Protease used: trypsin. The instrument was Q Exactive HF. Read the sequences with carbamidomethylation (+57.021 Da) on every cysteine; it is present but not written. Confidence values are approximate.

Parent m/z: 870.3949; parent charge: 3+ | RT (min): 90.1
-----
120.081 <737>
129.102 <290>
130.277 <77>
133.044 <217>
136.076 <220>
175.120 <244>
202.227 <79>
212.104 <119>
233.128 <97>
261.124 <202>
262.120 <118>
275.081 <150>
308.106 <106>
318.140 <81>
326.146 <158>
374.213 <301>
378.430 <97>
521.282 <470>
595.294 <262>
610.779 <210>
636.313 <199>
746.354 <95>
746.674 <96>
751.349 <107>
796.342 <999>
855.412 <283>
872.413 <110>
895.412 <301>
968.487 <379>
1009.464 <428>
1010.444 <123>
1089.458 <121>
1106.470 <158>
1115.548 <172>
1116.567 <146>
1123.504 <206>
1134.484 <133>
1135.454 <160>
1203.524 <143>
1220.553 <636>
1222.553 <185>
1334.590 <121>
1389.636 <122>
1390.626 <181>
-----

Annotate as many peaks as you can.
120.081: immonium F, 133.044: immonium C(cam), 136.076: immonium Y, 175.120: y(1), 212.104: NP internal, 233.128: PY-CO internal, 261.124: PY internal, 275.081: CN internal, 308.106: FC internal, 326.146: NPN internal, 374.213: y(3), 521.282: y(4), 595.294: b(5), 610.779: y(10)++, 636.313: y(5), 796.342: y(6), 855.412: b(7), 895.412: y(7), 968.487: b(8), 1009.464: y(8), 1106.470: y(9)-NH3, 1115.548: b(9), 1123.504: y(9), 1203.524: y(10)-NH3, 1220.553: y(10), 1334.590: y(11), 1389.636: b(11)

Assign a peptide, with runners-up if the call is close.
  KFSTMPYLFCNPNNVCDFAQR (confidence 0.99)

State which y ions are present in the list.
y1, y3, y4, y5, y6, y7, y8, y9, y10 and y11.

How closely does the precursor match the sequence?
We calculate m/z 870.3960, so the error is -1.2 ppm.

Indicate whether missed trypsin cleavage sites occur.
It contains 1, located after K1.